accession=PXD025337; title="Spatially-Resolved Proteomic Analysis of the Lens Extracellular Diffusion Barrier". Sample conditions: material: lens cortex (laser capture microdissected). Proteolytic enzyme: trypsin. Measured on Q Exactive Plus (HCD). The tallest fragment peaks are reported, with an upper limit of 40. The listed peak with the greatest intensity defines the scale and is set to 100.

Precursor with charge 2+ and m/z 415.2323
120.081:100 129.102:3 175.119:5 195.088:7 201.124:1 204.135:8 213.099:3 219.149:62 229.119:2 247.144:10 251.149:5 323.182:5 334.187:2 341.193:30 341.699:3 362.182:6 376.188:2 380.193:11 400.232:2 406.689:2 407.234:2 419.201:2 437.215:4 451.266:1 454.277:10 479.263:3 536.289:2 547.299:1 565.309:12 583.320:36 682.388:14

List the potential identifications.
FVEIHGK
Match probability: 99%

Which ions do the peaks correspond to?
120.08,immonium F
129.10,y1-H2O
195.09,internal-HG
201.12,internal-VE-CO
204.14,y2
219.15,a2
229.12,internal-VE
247.14,b2
251.15,internal-IH
323.18,y3-H2O
341.19,y3
341.70,y6++
362.18,internal-EIH-H2O
376.19,b3
380.19,internal-EIH
437.22,internal-EIHG
454.28,y4
479.26,internal-VEIH
565.31,y5-H2O
583.32,y5
682.39,y6

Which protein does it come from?
Alpha-crystallin A chain (CRYAA, P02470), residues 93 to 99.

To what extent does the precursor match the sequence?
Calculated m/z: 415.2320; error: +0.8 ppm.